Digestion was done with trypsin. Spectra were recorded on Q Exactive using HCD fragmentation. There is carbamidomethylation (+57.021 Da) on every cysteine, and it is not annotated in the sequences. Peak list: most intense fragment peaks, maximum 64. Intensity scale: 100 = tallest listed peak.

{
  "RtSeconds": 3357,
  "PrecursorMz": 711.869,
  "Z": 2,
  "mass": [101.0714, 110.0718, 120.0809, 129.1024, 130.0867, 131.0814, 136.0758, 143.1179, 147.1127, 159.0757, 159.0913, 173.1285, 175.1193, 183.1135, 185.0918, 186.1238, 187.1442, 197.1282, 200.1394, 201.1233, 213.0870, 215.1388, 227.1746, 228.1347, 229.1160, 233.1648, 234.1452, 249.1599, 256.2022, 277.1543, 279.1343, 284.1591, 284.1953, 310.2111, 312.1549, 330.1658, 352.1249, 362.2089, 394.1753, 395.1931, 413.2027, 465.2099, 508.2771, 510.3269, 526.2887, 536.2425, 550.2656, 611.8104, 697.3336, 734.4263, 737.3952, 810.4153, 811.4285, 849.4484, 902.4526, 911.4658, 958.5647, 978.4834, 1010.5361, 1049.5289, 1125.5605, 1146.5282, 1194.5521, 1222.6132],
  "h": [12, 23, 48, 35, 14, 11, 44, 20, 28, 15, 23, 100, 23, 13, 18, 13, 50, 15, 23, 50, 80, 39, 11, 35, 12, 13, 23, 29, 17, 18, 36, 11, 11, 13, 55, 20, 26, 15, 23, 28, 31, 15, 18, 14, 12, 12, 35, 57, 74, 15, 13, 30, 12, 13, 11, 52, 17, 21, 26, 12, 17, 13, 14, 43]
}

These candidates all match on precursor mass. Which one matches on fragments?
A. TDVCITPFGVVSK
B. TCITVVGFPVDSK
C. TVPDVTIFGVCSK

Best fit: C

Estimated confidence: very high, 99%
Peaks accounted for: 120.0809 = immonium F, 129.1024 = y1-H2O+, 130.0867 = y1-NH3+, 147.1127 = y1+, 173.1285 = a2+, 183.1135 = b2-H2O+, 185.0918 = int. PD-CO, 187.1442 = int. TI-CO, 197.1282 = int. VP, 201.1233 = b2+, 213.0870 = int. PD, 215.1388 = int. TI, 234.1452 = y2+, 312.1549 = int. VPD, 362.2089 = int. TIF, 394.1753 = y3+, 395.1931 = b4-H2O+, 413.2027 = b4+, 526.2887 = int. PDVTI, 550.2656 = y5+, 611.8104 = y11++, 697.3336 = y6+, 810.4153 = y7+, 911.4658 = y8+, 1010.5361 = y9+, 1125.5605 = y10+, 1222.6132 = y11+